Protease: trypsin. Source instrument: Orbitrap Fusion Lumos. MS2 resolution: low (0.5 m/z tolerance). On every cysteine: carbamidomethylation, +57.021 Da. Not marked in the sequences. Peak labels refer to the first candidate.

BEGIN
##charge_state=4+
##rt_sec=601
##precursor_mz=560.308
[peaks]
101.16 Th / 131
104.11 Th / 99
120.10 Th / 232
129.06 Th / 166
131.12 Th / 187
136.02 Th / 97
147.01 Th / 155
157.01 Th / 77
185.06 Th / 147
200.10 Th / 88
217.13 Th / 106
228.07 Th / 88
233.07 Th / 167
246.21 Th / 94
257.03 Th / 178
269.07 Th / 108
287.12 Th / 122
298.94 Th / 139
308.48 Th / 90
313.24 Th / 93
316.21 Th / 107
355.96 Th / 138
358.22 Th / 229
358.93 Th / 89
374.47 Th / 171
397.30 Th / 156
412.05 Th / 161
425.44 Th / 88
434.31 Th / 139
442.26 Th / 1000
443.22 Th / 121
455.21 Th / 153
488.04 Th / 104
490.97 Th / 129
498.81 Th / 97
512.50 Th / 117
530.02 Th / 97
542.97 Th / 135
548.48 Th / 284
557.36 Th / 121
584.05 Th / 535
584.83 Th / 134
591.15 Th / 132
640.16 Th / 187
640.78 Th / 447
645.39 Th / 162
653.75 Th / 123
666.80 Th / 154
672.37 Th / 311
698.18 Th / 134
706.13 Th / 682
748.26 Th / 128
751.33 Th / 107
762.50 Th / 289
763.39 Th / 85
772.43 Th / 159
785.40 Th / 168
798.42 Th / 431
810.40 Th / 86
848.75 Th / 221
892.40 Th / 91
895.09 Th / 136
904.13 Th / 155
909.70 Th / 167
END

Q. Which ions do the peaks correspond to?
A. immonium M = 104.11; y1-H2O = 129.06; a2 = 131.12; y1 = 147.01; y2 = 246.21; b3-H2O = 269.07; b3 = 287.12; b4 = 358.22; y4-H2O = 442.26; y4-H2O isotope = 443.22; y10 2+ = 548.48; y11 2+ = 584.05; y12 2+ = 640.78; y13 2+ = 706.13; b16 2+ or y14 2+ = 762.50; y7 = 772.43; y15 2+ = 798.42; b9-H2O = 810.40; y16 2+ = 848.75; y8 = 909.70

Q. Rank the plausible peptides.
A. ASQAGQTALMLAVSHGRVDVVK (confidence 99%)

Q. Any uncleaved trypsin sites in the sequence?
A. 1, after R17.

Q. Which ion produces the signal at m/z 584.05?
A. You are looking at y11 2+ at m/z 584.05, which corresponds to the last 11 residues (AVSHGRVDVVK), charge 2+.